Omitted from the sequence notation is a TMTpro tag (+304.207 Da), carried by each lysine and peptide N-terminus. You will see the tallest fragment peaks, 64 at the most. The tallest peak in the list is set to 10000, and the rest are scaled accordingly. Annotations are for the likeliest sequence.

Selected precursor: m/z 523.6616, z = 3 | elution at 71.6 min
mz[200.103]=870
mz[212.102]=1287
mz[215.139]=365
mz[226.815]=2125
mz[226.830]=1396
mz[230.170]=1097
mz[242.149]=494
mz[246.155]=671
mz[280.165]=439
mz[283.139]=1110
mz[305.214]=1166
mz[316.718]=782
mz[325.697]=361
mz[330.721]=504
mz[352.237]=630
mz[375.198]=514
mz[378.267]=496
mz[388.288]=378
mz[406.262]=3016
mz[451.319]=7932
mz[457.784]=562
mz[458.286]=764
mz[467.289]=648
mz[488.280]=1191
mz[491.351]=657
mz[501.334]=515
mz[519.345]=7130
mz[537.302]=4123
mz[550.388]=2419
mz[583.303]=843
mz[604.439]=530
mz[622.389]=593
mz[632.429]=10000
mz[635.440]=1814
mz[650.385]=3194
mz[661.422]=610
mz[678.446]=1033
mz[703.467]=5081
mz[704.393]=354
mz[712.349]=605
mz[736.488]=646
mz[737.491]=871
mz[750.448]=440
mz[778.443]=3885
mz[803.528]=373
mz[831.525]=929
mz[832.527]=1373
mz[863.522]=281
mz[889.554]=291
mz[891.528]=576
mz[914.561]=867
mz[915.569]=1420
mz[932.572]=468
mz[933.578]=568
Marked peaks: 451.319 y1+ +K; 550.388 y2+ +V; 678.446 y3+ +Q; 406.262 b1+ +T; 537.302 b2+ +M; 650.385 b3+ +L; 778.443 b4+ +Q; 891.528 b5+ +I; 661.422 y3-NH3+; 378.267 a1+; 622.389 a3+; 750.448 a4+; 305.214 tag ion
Proposed peptide: TMLQIQVK (very high)
Molecular formula: C58[13C]14H127N13[15N]4O18S | Calculated monoisotopic mass: 1567.9617 Da | Error: +0.8 ppm | Intensity explained: 36% | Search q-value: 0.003 | Protein match: Sensory/regulatory protein RpfC (Bd3430, Q6MHV5) | Location: 383-390 | Organism: Bdellovibrio bacteriovorus

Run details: This sample is of Bdellovibrio bacteriovorus HD100 origin. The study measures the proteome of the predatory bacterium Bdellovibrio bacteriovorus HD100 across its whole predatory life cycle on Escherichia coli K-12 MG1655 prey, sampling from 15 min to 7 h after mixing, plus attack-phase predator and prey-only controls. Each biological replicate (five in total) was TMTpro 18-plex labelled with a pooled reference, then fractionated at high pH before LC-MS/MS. Experimental condition: strain: HD100 and K-12 MG1655; material: cell pellet; genotype: wild type; medium: Ca/HEPES buffer. The sample was digested using trypsin. Acquisition was done on Orbitrap Fusion Lumos.